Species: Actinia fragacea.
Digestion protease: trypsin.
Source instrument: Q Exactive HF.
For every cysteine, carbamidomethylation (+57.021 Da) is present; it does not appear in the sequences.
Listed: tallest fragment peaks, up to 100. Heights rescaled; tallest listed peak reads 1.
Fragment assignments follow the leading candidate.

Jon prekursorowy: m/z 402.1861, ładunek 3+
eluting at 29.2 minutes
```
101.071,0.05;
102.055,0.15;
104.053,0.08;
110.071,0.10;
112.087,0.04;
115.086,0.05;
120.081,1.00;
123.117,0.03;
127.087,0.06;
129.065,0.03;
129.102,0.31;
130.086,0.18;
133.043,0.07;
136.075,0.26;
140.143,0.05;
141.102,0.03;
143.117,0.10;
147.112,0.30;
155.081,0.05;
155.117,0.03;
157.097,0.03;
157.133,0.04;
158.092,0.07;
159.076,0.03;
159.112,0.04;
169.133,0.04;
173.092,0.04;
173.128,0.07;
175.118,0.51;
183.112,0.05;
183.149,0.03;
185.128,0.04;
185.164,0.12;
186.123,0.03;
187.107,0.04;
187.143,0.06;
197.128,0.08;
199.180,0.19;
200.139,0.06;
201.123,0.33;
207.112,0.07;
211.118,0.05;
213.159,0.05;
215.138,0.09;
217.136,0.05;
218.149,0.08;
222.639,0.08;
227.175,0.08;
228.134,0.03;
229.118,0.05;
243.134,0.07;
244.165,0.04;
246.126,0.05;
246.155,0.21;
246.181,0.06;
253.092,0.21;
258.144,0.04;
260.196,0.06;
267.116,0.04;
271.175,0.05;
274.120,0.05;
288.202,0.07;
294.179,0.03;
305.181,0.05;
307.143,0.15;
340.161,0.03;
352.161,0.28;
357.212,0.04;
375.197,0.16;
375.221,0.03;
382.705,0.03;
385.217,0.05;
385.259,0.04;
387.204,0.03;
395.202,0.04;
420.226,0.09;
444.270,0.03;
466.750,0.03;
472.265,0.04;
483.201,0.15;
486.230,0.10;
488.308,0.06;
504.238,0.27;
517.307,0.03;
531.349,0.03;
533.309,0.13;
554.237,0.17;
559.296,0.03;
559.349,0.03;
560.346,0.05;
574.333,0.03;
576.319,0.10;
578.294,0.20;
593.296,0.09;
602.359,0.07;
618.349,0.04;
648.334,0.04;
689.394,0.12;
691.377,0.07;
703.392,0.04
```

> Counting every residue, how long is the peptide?
10 amino acid residues.

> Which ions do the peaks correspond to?
immonium F 120.081
y1+ 175.118
b3+ 352.161
y4+ 504.238
y2+ 246.155
b2+ 253.092
b5+ 554.237
y3+ 375.197
immonium E 102.055
b4+ 483.201
y4-H2O+ 486.230
immonium H 110.071
immonium M 104.053
y1-NH3+ 158.092
immonium R-NH3 112.087

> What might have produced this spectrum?
* DHVMAFEEAR [99%]

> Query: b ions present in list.
b2, b3, b4 and b5.

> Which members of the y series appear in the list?
y1, y2, y3 and y4.